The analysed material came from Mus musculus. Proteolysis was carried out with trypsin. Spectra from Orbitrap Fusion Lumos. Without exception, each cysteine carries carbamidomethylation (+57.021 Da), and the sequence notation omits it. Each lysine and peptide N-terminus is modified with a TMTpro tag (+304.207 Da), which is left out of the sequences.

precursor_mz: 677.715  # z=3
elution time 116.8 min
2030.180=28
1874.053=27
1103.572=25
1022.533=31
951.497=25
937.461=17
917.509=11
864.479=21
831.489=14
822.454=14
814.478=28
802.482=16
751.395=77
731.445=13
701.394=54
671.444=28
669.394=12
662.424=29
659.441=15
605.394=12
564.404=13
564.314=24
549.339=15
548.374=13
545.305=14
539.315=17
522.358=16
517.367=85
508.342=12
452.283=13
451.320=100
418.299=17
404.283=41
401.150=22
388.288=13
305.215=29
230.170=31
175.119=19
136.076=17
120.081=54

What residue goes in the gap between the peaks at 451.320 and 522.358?
For a gap of 71.038, the match is alanine (A), with residue mass 71.037.

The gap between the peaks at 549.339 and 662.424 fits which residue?
Spacing 113.085 -> leucine or isoleucine (L/I), residue mass 113.084.

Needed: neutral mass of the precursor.
Mass (neutral) 2030.123 Da, computed as (m/z − 1.00728) × 3.

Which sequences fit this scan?
MLLCEAVAAVM[+15.9949]AK (confidence 98%)

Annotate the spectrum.
y1+ = 451.320, b6+ = 1022.533, intact tag = 305.215, b3+ = 662.424, b5+ = 951.497, y2+ = 522.358, b2+ = 549.339, b4+ = 822.454, y3+ = 669.394, y3-CH4SO+ = 605.394

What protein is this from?
Arginine--tRNA ligase, cytoplasmic (Rars1, Q9D0I9), residues 635 to 647.

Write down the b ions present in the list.
b2, b3, b4, b5 and b6.